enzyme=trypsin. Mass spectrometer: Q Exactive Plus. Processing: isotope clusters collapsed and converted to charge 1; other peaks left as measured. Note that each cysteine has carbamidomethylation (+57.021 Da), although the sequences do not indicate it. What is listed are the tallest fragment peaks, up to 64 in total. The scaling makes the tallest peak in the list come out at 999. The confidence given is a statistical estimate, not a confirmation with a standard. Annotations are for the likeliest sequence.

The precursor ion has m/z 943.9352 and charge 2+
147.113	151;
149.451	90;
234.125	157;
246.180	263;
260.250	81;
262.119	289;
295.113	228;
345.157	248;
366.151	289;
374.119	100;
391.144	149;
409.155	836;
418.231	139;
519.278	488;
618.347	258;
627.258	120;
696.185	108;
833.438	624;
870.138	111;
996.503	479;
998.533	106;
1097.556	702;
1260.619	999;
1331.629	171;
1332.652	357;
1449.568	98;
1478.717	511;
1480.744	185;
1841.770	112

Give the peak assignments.
1260.619 = y11, 409.155 = b3, 1097.556 = y10, 833.438 = y8, 1478.717 = y13, 519.278 = y5, 996.503 = y9, 366.151 = M(+15.99)FA internal, 262.119 = b2, 246.180 = y2, 618.347 = y6, 345.157 = b3-CH4SO, 295.113 = FM(+15.99) internal, 234.125 = a2, 147.113 = y1, 391.144 = b3-H2O, 418.231 = y4, 627.258 = b5

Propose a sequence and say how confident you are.
NFM(+15.99)FAYTYSQVTGDVK (99%)